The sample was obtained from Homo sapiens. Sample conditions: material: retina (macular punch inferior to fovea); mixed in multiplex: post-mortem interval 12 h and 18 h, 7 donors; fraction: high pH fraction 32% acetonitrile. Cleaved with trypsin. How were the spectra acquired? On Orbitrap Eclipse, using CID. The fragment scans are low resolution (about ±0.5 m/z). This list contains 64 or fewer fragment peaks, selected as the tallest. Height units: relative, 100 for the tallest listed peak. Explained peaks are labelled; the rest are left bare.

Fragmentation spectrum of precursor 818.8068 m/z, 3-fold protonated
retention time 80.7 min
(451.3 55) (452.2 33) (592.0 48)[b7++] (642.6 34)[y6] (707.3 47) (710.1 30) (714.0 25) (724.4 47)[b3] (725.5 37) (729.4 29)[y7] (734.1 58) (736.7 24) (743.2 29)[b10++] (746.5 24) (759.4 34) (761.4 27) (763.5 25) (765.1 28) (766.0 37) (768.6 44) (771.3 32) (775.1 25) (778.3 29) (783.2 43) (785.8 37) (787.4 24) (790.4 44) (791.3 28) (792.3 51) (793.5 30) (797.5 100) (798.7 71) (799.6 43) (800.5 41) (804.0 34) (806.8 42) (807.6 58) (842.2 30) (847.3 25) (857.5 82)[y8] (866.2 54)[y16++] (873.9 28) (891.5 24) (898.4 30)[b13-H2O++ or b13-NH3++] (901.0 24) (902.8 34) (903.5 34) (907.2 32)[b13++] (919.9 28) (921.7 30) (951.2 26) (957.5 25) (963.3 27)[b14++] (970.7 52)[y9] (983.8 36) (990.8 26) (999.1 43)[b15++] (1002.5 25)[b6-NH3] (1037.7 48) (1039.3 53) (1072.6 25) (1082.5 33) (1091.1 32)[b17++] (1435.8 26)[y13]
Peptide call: QYK(+304.21)PVVYSNTIQSLAAIVR
Chance of being right: 99%
Precursor error: +0.8 ppm
Explained intensity: 25%
Bonds covered: 10 of 18
Species: Homo sapiens
Precursor neutral mass: 2453.399 Da